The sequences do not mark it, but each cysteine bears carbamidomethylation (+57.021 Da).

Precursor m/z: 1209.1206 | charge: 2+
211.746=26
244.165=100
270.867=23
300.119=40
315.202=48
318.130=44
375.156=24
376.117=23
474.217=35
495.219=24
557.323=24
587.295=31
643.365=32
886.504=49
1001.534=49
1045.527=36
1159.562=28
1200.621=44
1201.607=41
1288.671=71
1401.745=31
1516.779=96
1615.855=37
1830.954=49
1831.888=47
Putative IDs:
1. STEVGITNVDLSTVDKDQSIAPK, confident, 99%
Modified residues: none
Molecular formula: C102H173N27O40
Error: -2.8 ppm
Species: Homo sapiens
Cleavage: one end was not made by the enzyme
Order taken from the database: S1-E3, V4-G5, T7-N8, S12-V14, K16-D17, Q18-I20, P22-K23
Identified fragments:
y2 244.165
y3 315.202
y6 643.365
y8 886.504
y9 1001.534
y12 1288.671
y13 1401.745
y14 1516.779
y15 1615.855
y17 1830.954
b3 318.130
b5 474.217
b6 587.295
b3-H2O 300.119
prec-NH3²⁺ 1200.621

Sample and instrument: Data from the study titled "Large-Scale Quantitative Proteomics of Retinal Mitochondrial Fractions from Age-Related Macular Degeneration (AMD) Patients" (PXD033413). Species sampled: Homo sapiens. Sample conditions: material: retinal pigment epithelium, organelle-enriched fraction; clinical group: early AMD (Minnesota Grading System stage 2). Proteolysis: trypsin. Run on Orbitrap Fusion Lumos.